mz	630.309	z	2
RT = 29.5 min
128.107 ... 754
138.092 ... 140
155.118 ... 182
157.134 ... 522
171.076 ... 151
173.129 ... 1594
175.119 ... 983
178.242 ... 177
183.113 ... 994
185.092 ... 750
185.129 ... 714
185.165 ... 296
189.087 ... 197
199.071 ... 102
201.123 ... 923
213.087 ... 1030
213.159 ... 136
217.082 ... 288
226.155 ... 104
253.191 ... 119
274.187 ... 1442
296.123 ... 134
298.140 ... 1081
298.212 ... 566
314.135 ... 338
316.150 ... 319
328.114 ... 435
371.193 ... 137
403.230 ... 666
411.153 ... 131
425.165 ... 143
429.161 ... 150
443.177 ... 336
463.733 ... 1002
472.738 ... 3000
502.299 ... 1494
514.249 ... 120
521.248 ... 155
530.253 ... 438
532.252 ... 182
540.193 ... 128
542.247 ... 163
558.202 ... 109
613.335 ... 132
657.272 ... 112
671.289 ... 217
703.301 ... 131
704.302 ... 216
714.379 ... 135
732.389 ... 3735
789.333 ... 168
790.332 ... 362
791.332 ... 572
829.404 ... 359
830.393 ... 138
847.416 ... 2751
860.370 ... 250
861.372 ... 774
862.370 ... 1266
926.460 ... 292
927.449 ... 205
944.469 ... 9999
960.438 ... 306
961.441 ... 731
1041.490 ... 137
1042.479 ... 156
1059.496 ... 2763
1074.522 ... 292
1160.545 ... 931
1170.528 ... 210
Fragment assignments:
944.469	y8
732.389	y6
472.738	y8(2+)
1059.496	y9
847.416	y7
173.129	a2
502.299	y4
274.187	y2
298.140	b3-H2O
213.087	internal-DP
463.733	y8-H2O(2+)
183.113	b2-H2O
175.119	y1
1160.545	y10
201.123	b2
185.092	internal-DP-CO
403.230	y3
530.253	y9(2+)
328.114	internal-DPD
829.404	y7-H2O
314.135	internal-TDP
443.177	internal-PDTE
316.150	b3
926.460	y8-H2O
217.082	internal-TD
671.289	internal-PDTEVE
927.449	y8-NH3
189.087	internal-TD-CO
542.247	internal-PDTEV
521.248	y9-H2O(2+)
429.161	internal-TDPD
830.393	y7-NH3
1041.490	y9-H2O
714.379	y6-H2O
296.123	internal-TDP-H2O
613.335	y5-H2O
199.071	internal-TD-H2O
Assignment: VTDPDTEVEVR
Match confidence: secure, 99%
Alternatives: none
PTMs: none; Calculated monoisotopic mass: 1258.6041 Da; Explained intensity: 79%; Cleavages seen: 9 of 10; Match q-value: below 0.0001; Observed mass: 1258.603 Da; Order not shown by the fragments: T6-E7

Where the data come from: The sample material stems from Moorella thermoacetica ATCC 39073. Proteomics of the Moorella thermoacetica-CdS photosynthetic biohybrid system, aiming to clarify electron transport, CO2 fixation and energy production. Conditions of this sample: strain: ATCC 39073. Enzymatic digestion was performed using trypsin. Spectra were recorded on Orbitrap Fusion Lumos using HCD fragmentation.